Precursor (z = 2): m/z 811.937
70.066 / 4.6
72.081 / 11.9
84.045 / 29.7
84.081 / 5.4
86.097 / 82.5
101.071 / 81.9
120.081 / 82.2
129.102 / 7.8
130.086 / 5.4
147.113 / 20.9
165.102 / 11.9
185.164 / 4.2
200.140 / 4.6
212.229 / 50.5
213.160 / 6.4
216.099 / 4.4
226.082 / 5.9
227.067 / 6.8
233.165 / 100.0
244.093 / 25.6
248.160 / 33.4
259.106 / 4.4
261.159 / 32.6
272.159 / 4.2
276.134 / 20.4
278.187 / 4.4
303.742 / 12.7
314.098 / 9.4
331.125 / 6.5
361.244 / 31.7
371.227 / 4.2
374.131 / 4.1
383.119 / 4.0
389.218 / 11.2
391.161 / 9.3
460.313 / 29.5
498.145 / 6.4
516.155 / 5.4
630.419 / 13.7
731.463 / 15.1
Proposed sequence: LFQDSSDVTGIVLTK (almost certain)
Theoretical neutral mass: 1621.8563 Da; Explained intensity: 83%; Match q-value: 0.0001; Protein: Signal recognition particle receptor FtsY (ftsY, A0A3F3HDJ5); Protein positions: 377-391; Protein's organism: Fructobacillus tropaeoli; Measured neutral mass: 1621.859 Da; Residues the ladder does not order: L1-F2, D4-V8, G10-I11
Assignments:
ion	m/z
Imm-V	72.081
Imm-Q-17	84.045
Imm-K-17	84.081
Imm-L/I	86.097
Imm-Q	101.071
Imm-F	120.081
y1-18	129.102
y1-17	130.086
y1	147.113
IV-28 internal	185.164
IV internal	213.160
QD-28 internal	216.099
a2	233.165
QD internal	244.093
y2	248.160
b2	261.159
TGI internal	272.159
FQ internal	276.134
QDS internal	331.125
y3	361.244
VTGI internal	371.227
b3	389.218
FQD internal	391.161
y4	460.313
y6	630.419
y7	731.463

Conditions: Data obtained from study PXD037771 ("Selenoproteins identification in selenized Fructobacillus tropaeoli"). Species of origin: Fructobacillus tropaeoli. The sample: strain: CRL 2034; material: cell-free extract; medium: MRSf; time: 24 h growth; extract: size-exclusion chromatography selenium peak fraction, trypsin digest. Cleaved with trypsin. Spectra were recorded on Q Exactive HF using HCD fragmentation.